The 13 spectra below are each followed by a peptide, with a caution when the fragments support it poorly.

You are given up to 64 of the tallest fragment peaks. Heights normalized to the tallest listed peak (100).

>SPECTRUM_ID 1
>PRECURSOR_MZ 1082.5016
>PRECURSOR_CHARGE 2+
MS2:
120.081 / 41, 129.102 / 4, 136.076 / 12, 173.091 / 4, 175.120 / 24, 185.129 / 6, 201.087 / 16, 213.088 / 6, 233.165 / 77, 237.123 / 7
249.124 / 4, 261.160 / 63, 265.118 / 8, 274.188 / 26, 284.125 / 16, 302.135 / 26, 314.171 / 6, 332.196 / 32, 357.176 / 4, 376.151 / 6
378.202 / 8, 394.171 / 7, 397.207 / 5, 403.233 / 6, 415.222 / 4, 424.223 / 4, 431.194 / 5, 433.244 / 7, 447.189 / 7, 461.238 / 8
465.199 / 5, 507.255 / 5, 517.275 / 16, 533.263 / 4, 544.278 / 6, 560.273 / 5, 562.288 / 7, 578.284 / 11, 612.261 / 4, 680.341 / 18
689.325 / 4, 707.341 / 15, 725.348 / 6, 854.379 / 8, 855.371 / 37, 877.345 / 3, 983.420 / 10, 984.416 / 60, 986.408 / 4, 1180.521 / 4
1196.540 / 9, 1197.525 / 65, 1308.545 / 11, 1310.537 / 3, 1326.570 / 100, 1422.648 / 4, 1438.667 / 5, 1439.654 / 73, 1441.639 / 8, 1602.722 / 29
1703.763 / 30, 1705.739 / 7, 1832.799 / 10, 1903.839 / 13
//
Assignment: FIAETYLEN[+0.9840]VEC[+71.0371]YNEVR (fair, 65%)
Peak identities:
- 1326.57: y10+
- 233.17: a2+
- 1439.65: y11+
- 1197.53: y9+
- 261.16: b2+
- 120.08: immonium F
- 332.20: b3+
- 1703.76: y13+
- 1602.72: y12+
- 302.14: AET internal
- 274.19: y2+
- 175.12: y1+
- 680.34: y5+
- 517.28: y4+
- 284.13: AET-H2O internal
- 201.09: AE internal
- 707.34: b6-H2O+
- 1903.84: y15+
- 136.08: immonium Y
- 1308.55: y10-H2O+
- 983.42: y7+
- 1832.80: y14+
- 461.24: b4+
- 378.20: TYL internal
- 854.38: y6+
- 265.12: TY internal
- 237.12: TY-CO internal
- 562.29: b5+
- 433.24: a4+
- 185.13: IA internal
- 725.35: b6+
- 544.28: b5-H2O+
- 314.17: IAE internal
- 403.23: y3+
- 465.20: AETY internal
- 415.22: IAET internal
- 173.09: AE-CO internal
- 1422.65: y11-NH3+

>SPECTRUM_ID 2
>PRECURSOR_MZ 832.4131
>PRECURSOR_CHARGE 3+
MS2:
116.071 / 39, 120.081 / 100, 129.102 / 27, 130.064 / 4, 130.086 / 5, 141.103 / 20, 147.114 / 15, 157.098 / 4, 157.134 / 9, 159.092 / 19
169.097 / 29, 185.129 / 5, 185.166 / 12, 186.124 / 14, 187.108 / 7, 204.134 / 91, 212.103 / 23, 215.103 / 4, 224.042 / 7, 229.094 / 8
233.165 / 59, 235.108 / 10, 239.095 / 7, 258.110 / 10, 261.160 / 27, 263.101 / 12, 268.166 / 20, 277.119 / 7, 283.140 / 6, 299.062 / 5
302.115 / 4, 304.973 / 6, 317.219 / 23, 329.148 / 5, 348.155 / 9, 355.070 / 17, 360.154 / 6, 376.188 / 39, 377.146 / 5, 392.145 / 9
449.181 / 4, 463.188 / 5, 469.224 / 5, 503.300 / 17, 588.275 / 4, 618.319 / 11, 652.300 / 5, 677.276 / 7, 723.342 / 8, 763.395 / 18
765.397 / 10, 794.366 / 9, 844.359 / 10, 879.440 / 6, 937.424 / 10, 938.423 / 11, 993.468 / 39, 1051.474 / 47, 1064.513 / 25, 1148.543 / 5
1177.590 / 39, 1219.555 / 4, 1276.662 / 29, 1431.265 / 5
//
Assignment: FLDFEAAE(me)NPAVIANNFDWIGK (good, 90%)
Peak identities:
- 120.08: immonium F
- 204.13: y2+
- 233.17: a2+
- 1051.47: b9+
- 376.19: b3+
- 993.47: y8+
- 1177.59: y10+
- 169.10: PA internal
- 1276.66: y11+
- 261.16: b2+
- 129.10: y1-H2O+
- 1064.51: y9+
- 317.22: y3+
- 212.10: NP internal
- 268.17: PAV internal
- 141.10: PA-CO internal
- 159.09: immonium W
- 503.30: y4+
- 147.11: y1+
- 186.12: y2-H2O+
- 263.10: DF internal
- 618.32: y5+
- 235.11: DF-CO internal
- 765.40: y6+
- 258.11: E(me)N internal
- 937.42: b8+
- 794.37: b7+
- 157.13: IA-CO internal
- 348.16: FEA internal
- 392.15: DFE internal
- 229.09: NN internal
- 723.34: b6+
- 187.11: y2-NH3+
- 277.12: FE internal
- 283.14: NPA internal
- 879.44: y7+
- 185.13: IA internal
- 329.15: AE(me)N internal
- 377.15: NFD internal
- 1148.54: b10+
- 130.09: y1-NH3+
- 652.30: b5+
- 449.18: FDW internal
- 215.10: AE(me) internal
- 1219.56: b11+
- 302.12: DW internal

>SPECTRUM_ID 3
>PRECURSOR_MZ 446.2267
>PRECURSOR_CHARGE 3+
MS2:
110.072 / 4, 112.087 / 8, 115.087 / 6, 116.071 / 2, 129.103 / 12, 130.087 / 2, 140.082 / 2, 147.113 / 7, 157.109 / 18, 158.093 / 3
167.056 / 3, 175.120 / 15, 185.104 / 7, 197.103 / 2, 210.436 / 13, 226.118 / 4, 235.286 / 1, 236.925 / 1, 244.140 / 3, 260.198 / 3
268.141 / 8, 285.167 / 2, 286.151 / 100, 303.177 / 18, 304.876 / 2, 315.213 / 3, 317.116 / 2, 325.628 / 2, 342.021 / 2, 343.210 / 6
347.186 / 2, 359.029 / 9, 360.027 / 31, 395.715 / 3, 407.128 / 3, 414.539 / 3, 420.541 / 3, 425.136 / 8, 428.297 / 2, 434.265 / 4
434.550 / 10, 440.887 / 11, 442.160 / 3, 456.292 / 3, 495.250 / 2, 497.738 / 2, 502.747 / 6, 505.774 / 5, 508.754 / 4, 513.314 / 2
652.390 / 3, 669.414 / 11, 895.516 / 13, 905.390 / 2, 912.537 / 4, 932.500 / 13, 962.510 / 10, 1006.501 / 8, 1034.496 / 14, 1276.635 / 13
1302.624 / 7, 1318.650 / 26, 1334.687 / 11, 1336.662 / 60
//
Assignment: RSVIGRPEDQR with an aluminium ion in place of three protons (+23.958 Da); the site is not settled (good, 90%)
Peak identities:
- 286.15: y2-NH3+
- 1336.66: prec+
- 303.18: y2+
- 157.11: y1-H2O+
- 175.12: y1+
- 1034.50: b9+
- 895.52: b8+
- 669.41: b6+
- 1006.50: a9+
- 112.09: immonium R-NH3
- 425.14: y3-NH3+
- 343.21: b3+
- 508.75: b9-H2O++
- 456.29: b4+
- 244.14: b2+
- 442.16: y3+
- 652.39: b6-NH3+
- 315.21: a3+
- 158.09: y1-NH3+
- 497.74: y8++
- 428.30: a4+
- 513.31: b5+
- 325.63: y5-H2O++
- 285.17: y2-H2O+

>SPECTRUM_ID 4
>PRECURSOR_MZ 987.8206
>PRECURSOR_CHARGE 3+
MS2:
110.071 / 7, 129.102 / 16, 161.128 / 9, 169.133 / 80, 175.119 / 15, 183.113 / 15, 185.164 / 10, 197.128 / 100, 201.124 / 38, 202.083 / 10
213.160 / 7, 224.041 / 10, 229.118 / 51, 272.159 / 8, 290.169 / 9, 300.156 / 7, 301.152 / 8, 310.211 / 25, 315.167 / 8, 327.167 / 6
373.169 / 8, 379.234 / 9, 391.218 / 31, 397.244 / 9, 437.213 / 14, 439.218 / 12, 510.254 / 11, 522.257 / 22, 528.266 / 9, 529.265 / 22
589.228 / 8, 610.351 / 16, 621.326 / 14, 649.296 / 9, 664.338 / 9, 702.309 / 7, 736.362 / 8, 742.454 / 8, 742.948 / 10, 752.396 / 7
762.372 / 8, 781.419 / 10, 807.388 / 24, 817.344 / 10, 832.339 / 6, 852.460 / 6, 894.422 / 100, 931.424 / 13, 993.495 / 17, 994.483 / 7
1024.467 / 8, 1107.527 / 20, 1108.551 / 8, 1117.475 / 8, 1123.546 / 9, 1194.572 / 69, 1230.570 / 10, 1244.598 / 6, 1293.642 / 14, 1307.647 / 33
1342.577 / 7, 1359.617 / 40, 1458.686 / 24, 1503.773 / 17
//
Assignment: unidentified

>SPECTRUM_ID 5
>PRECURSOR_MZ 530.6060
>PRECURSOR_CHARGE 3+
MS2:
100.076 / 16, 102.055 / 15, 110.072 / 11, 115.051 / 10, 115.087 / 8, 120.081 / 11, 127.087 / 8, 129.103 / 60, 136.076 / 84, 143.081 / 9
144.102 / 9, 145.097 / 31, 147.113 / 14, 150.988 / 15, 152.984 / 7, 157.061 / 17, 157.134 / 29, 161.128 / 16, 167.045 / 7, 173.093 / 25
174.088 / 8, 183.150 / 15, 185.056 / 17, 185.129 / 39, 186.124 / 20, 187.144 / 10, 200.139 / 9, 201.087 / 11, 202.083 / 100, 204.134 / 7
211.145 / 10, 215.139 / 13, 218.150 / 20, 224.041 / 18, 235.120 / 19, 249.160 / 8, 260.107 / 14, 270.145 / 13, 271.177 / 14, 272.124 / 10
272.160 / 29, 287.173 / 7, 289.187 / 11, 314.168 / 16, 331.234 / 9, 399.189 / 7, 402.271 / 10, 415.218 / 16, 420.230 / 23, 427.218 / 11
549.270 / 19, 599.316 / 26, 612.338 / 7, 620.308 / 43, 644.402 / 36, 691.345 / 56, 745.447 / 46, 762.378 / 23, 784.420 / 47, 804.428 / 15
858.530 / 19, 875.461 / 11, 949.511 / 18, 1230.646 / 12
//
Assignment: YGSVPHSGFGLGLE(me)R (speculative, 30%)
Peak identities:
- 136.08: immonium Y
- 949.51: y9+
- 120.08: immonium F
- 110.07: immonium H

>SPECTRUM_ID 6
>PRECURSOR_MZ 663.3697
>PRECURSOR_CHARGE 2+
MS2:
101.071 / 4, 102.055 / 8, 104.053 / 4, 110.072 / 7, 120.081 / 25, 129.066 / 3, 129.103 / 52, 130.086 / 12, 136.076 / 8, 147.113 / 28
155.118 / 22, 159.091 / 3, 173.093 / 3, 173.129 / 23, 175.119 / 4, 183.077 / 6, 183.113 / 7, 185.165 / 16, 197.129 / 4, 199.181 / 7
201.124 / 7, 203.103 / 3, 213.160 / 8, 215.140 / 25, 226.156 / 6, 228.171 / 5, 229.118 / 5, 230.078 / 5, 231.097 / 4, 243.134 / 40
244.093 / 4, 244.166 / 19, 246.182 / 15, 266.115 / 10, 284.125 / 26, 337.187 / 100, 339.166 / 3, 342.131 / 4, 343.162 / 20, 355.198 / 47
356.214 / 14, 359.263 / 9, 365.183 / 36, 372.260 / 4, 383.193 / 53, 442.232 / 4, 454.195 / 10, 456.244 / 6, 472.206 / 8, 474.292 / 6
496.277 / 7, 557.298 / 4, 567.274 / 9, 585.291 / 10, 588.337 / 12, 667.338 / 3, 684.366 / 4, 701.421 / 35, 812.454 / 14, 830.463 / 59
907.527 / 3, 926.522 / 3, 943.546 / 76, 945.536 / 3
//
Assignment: EAT(-h2o)VLELNDLVK (good, 85%)
Peak identities:
- 943.55: y8+
- 830.46: y7+
- 383.19: b4+
- 129.10: y1-H2O+
- 355.20: a4+
- 243.13: LE internal
- 365.18: b4-H2O+
- 701.42: y6+
- 147.11: y1+
- 284.13: b3+
- 215.14: LE-CO internal
- 155.12: T(-h2o)V-CO internal
- 343.16: LND internal
- 185.17: VL-CO internal
- 246.18: y2+
- 812.45: y7-H2O+
- 130.09: y1-NH3+
- 588.34: y5+
- 266.12: b3-H2O+
- 359.26: y3+
- 102.06: a1+
- 213.16: VL internal
- 472.21: ELND internal
- 201.12: DL-CO internal
- 183.11: T(-h2o)V internal
- 496.28: b5+
- 183.08: b2-H2O+
- 456.24: LNDL internal
- 474.29: y4+
- 229.12: DL internal
- 230.08: ND internal
- 228.17: y2-H2O+
- 442.23: NDLV internal
- 926.52: y8-NH3+
- 173.09: a2+

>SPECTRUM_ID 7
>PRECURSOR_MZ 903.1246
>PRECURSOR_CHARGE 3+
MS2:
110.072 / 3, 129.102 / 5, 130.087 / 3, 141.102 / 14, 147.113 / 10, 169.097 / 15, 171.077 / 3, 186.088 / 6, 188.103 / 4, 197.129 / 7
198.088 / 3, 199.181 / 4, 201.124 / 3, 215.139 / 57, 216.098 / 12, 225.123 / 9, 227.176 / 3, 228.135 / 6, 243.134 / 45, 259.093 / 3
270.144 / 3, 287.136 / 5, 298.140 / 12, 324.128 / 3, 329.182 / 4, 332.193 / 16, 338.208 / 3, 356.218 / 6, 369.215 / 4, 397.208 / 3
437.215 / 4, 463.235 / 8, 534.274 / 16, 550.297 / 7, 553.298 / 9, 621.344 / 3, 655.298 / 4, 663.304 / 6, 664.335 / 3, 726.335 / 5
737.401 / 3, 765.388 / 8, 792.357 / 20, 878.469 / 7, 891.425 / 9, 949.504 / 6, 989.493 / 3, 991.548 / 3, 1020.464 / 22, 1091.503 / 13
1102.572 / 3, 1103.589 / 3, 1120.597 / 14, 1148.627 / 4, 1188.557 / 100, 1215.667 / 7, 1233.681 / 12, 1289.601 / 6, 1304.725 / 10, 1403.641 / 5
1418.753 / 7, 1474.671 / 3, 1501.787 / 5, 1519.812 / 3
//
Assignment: not identified

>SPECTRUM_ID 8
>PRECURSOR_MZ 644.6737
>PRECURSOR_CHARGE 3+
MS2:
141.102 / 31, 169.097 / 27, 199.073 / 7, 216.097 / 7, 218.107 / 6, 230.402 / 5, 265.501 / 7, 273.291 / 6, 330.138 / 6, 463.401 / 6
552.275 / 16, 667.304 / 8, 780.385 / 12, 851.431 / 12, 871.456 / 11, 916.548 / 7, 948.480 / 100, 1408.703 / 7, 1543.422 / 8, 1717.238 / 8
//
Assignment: SQNIVTDLLPALDSFE(me)R (fair, 80%); or SQNIVTDLLPALDSFER(me) (speculative, 5%)
The site of the modification is ambiguous.
Peak identities (top candidate):
- 948.48: y8+
- 141.10: PA-CO internal
- 169.10: PA internal
- 552.28: y4+
- 851.43: y7+
- 780.39: y6+
- 871.46: b8+
- 667.30: y5+
- 216.10: b2+
- 199.07: b2-NH3+
- 330.14: b3+

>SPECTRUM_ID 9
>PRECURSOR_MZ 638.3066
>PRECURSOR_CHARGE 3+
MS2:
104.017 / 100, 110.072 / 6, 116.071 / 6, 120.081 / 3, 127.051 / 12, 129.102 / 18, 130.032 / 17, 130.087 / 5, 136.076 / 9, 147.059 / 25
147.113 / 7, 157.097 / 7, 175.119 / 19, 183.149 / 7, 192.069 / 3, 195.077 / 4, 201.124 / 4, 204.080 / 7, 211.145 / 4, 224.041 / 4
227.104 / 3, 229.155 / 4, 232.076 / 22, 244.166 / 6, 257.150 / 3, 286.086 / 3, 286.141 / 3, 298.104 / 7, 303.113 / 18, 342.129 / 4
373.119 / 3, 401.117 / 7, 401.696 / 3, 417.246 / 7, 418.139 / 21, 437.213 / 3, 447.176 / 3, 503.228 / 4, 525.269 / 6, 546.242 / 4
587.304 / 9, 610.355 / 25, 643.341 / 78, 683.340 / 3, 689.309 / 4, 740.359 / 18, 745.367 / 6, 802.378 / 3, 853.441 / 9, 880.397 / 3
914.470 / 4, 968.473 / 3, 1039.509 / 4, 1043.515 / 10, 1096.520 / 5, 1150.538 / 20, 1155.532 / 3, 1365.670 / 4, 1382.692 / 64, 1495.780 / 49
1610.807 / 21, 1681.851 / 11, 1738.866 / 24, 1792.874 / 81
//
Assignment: C[+71.0371]GADIPIEERDPEE[+14.0157]VR (speculative, 35%)
Peak identities:
- 643.34: y5+
- 1382.69: y11+
- 1495.78: y12+
- 147.06: a1+
- 1738.87: y15+
- 232.08: b2+
- 418.14: b4+
- 1610.81: y13+
- 175.12: y1+
- 303.11: b3+
- 740.36: y6-H2O+
- 1681.85: y14+
- 1043.52: y8+
- 204.08: a2+
- 183.15: IP-CO internal
- 417.25: y3+
- 914.47: y7+
- 211.15: IP internal
- 1365.67: y11-NH3+
- 342.13: DPE internal
- 227.10: PE internal
- 683.34: y11-NH3++

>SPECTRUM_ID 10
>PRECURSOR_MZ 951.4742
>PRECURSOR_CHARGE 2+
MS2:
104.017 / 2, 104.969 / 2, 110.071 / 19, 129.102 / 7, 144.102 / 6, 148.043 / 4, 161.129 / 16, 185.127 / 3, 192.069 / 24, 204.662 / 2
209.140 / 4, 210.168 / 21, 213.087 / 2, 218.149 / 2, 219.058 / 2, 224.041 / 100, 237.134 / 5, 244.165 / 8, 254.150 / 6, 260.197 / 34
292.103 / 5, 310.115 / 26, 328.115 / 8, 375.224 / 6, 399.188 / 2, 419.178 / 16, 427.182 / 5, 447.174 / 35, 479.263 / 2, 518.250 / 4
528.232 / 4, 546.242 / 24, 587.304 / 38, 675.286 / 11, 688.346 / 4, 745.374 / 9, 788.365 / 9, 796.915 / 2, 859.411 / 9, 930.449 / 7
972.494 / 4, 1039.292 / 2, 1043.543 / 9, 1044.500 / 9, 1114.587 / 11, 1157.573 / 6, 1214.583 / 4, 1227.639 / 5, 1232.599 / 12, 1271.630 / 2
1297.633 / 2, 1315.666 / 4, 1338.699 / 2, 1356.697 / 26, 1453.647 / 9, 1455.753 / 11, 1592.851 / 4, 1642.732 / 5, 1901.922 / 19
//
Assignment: none found

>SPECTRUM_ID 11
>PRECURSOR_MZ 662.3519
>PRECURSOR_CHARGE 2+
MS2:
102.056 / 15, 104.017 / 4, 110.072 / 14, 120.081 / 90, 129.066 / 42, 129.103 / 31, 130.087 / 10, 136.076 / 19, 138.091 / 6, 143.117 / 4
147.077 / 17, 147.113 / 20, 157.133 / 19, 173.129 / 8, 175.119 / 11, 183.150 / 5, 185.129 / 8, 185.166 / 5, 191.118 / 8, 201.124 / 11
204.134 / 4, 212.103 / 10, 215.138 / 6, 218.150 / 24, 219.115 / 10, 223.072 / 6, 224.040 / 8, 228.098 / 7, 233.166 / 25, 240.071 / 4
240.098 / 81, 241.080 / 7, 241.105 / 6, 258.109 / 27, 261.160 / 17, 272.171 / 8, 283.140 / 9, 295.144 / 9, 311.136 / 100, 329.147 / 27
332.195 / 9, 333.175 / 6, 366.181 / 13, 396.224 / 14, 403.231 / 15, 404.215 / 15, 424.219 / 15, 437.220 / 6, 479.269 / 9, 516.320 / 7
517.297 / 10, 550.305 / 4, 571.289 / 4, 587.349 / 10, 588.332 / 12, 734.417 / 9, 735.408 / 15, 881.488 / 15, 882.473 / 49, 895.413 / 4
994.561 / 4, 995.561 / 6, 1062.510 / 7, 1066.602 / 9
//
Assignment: EQAIFFAIAN(deam)AK (good, 95%)
Peak identities:
- 311.14: b3-H2O+
- 120.08: immonium F
- 240.10: b2-H2O+
- 882.47: y8+
- 129.10: y1-H2O+
- 258.11: b2+
- 329.15: b3+
- 233.17: IF-CO internal
- 218.15: y2+
- 147.11: y1+
- 157.13: AI-CO internal
- 261.16: IF internal
- 735.41: y7+
- 424.22: b4-H2O+
- 404.22: y4+
- 102.06: a1+
- 366.18: FFA internal
- 588.33: y6+
- 201.12: y2-NH3+
- 130.09: y1-NH3+
- 219.12: FA internal
- 517.30: y5+
- 1066.60: y10+
- 479.27: AIFF internal
- 332.20: AIF internal
- 295.14: FF internal
- 191.12: FA-CO internal
- 185.13: AI internal
- 241.08: b2-NH3+
- 333.18: y3+
- 995.56: y9+
- 571.29: b5-H2O+

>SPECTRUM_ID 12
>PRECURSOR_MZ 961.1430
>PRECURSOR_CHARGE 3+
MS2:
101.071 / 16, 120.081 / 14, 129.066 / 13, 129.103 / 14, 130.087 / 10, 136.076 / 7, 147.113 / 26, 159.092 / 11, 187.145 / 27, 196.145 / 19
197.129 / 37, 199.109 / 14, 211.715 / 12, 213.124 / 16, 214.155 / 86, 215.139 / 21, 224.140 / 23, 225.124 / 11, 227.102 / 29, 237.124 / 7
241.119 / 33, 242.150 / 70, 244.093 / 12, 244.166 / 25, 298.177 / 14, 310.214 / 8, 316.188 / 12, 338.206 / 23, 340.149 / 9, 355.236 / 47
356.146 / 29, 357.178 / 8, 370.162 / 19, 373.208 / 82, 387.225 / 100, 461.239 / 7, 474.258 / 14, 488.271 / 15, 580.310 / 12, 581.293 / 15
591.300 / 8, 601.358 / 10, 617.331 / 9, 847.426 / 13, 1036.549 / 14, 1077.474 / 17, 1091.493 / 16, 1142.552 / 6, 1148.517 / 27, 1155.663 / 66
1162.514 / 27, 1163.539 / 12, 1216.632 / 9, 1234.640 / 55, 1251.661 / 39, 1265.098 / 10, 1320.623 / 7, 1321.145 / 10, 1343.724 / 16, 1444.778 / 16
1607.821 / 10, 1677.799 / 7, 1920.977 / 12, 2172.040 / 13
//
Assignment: QLLQDLGREPTPEEIAEDMDLTPE(me)K (speculative, 35%)
Peak identities:
- 387.23: y3+
- 214.16: a2+
- 242.15: b2+
- 1234.64: b11-NH3+
- 355.24: b3+
- 1251.66: b11+
- 197.13: LT-H2O internal
- 241.12: PE(me) internal
- 227.10: EP internal
- 356.15: PEE internal
- 187.15: LT-CO internal
- 1162.51: y10+
- 147.11: y1+
- 224.14: b2-H2O+
- 338.21: b3-NH3+
- 215.14: LT internal
- 213.12: PE(me)-CO internal
- 1091.49: y9+
- 101.07: a1+
- 581.29: b5-NH3+
- 488.27: y4+
- 129.10: y1-H2O+
- 199.11: PT internal
- 1036.55: b9-NH3+
- 847.43: y7+
- 580.31: b5-H2O+
- 244.09: QD internal
- 225.12: b2-NH3+
- 130.09: y1-NH3+
- 601.36: y5+
- 617.33: b11-H2O++
- 357.18: LQD internal
- 1320.62: y23++
- 1142.55: y20++

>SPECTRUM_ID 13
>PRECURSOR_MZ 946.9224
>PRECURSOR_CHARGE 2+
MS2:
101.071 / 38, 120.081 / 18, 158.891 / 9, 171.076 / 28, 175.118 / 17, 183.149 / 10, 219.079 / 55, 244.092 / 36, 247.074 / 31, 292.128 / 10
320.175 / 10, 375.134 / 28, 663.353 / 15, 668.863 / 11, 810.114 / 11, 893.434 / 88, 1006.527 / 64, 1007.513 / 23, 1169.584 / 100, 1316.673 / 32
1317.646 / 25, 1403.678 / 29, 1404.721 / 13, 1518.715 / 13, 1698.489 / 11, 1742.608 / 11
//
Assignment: DMQDSFYITEE(me)TLMR (fair, 70%)
Peak identities:
- 1169.58: y9+
- 893.43: y7+
- 1006.53: y8+
- 219.08: a2+
- 101.07: immonium Q
- 244.09: QD internal
- 1316.67: y10+
- 247.07: b2+
- 1403.68: y11+
- 375.13: b3+
- 120.08: immonium F
- 175.12: y1+
- 663.35: y5+
- 1518.72: y12+

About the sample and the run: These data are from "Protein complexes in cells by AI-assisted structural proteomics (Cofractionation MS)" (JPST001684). The sample derives from Bacillus subtilis subsp. subtilis str. 168. Digestion: trypsin. Acquisition was done on Q Exactive.